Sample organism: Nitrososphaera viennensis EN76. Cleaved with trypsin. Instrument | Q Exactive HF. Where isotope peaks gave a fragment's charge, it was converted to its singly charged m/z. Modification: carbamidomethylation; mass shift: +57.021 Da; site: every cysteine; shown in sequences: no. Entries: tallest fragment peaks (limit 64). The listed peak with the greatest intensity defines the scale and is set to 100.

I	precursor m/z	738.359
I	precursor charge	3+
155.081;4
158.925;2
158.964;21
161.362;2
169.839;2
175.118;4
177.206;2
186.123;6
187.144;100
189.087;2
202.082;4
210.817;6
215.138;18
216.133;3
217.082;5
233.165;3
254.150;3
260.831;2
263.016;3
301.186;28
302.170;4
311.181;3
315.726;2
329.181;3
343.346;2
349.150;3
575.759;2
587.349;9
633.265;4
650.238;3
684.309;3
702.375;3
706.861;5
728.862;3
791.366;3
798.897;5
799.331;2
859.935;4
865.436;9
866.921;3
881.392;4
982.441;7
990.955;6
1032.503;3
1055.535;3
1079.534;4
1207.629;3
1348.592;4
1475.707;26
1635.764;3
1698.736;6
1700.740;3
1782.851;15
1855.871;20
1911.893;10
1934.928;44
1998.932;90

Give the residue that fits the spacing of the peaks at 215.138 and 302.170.
The distance between the peaks is 87.032, which fits the residue mass of serine (S), 87.032.

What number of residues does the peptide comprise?
The peptide has 20 residues.

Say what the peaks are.
| m/z | ion |
|---|---|
| 301.186 | y3 +PGK |
| 587.349 | y6 +ASK |
| 702.375 | y7 +D |
| 865.436 | y8 +Y |
| 1079.534 | y10 +DV |
| 1207.629 | y11 +K |
| 798.897 | y14++ +EM[Oxidation]L |
| 1782.851 | y16 +GE |
| 1911.893 | y17 +E |
| 1998.932 | y18 +S |
| 215.138 | b2 +TI |
| 302.170 | b3 +S |
| 186.123 | y2-H2O |
| 1934.928 | y18-CH4SO |
| 990.955 | y18-H2O++ |
| 187.144 | a2 |
| 155.081 | int PG |
| 189.087 | int SE-CO |
| 216.133 | int SK |
| 217.082 | int SE |

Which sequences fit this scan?
TISEGEEM[Oxidation]LKDVYDASKPGK - confident

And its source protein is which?
DNA primase DnaG (dnaG, A0A060HGP2), residues 114 to 133.

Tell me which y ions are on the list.
y3, y6, y7, y8, y10, y11, y14, y16, y17 and y18.

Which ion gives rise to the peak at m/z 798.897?
m/z 798.897 = y14++; the last 14 residues (EMLKDVYDASKPGK), charge 2+.